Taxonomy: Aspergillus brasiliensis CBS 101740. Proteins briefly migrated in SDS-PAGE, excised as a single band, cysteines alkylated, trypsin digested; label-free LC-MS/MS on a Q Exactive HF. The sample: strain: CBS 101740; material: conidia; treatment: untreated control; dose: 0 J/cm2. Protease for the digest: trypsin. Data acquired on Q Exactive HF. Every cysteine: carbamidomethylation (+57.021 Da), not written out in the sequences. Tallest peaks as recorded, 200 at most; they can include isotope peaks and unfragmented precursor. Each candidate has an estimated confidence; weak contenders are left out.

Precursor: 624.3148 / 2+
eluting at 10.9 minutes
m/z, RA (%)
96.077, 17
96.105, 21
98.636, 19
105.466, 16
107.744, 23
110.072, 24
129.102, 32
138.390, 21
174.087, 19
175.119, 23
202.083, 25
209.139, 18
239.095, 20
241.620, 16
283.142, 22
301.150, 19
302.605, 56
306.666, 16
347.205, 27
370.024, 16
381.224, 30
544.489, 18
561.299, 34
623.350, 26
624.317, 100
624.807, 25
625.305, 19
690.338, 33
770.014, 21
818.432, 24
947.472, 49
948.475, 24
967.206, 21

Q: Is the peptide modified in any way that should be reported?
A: No, nothing to report.

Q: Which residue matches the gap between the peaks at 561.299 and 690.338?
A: That is a gap of 129.039, so it matches glutamate (E) (residue mass 129.043).

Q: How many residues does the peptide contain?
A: 11 amino acid residues.

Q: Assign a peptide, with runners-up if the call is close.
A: NSVEKEVDATR - 99%

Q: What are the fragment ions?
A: y1 175.119, y3 347.205, y5 561.299, y6 690.338, y7 818.432, y8 947.472, b2 202.083, b3 301.150, b3-H2O 283.142, a2 174.087, prec²⁺ 624.317, y8 iso1 948.475

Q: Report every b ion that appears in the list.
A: b2 and b3.

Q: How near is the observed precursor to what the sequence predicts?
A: Expected m/z 624.3149; deviation -0.2 ppm.